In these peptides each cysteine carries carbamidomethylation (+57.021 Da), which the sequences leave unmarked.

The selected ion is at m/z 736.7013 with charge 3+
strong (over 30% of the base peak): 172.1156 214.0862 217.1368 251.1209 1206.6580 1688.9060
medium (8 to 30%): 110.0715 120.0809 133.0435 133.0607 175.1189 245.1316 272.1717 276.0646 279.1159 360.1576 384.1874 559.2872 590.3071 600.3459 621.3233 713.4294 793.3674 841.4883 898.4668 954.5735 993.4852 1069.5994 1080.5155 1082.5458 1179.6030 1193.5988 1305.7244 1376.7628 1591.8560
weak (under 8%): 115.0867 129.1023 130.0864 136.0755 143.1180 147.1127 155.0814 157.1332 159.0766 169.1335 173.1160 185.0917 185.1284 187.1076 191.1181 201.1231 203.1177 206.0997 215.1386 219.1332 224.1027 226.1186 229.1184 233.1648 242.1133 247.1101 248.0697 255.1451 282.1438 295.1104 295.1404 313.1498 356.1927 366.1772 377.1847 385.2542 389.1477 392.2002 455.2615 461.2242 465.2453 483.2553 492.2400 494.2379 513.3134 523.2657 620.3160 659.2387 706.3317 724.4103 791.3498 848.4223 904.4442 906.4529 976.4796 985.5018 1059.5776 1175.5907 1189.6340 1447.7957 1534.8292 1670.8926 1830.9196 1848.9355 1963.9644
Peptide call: MIDCPGSAAVHDLQLSQLPR 99%
Mods: only the fixed ones
Formula: C93H154N28O30S2
Monoisotopic mass: 2207.0827 Da
Precursor error: -0.3 ppm
Explained intensity: 56%
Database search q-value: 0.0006
Order taken from the database: M1-I2
Identified fragments: 110.0715 Imm-H | 133.0435 Imm-C(cam) | 155.0814 internal-PG | 159.0766 internal-SA | 175.1189 y1 | 201.1231 internal-LS | 217.1368 a2 | 224.1027 internal-PGS-H2O | 229.1184 internal-ID | 242.1133 internal-PGS | 245.1316 b2 | 248.0697 internal-DC-CO | 255.1451 y2-NH3 | 272.1717 y2 | 276.0646 internal-DC | 313.1498 internal-PGSA | 360.1576 b3 | 366.1772 internal-HDL | 384.1874 internal-PGSAA | 385.2542 y3 | 389.1477 internal-IDC | 465.2453 internal-VHDL | 483.2553 internal-PGSAAV | 494.2379 internal-HDLQ | 513.3134 y4 | 600.3459 y5 | 713.4294 y6 | 724.4103 y13^2+ | 841.4883 y7 | 954.5735 y8 | 1069.5994 y9 | 1189.6340 y10-NH3 | 1206.6580 y10 | 1305.7244 y11 | 1376.7628 y12 | 1447.7957 y13 | 1534.8292 y14 | 1591.8560 y15 | 1670.8926 y16-H2O | 1688.9060 y16 | 1830.9196 y17-H2O | 1848.9355 y17 | 1963.9644 y18

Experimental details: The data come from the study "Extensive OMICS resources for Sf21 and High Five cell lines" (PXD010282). Species in the dataset: Spodoptera frugiperda and Trichoplusia ni. Digestion was done with trypsin. The software merged each recognised isotope cluster into one peak at charge 1.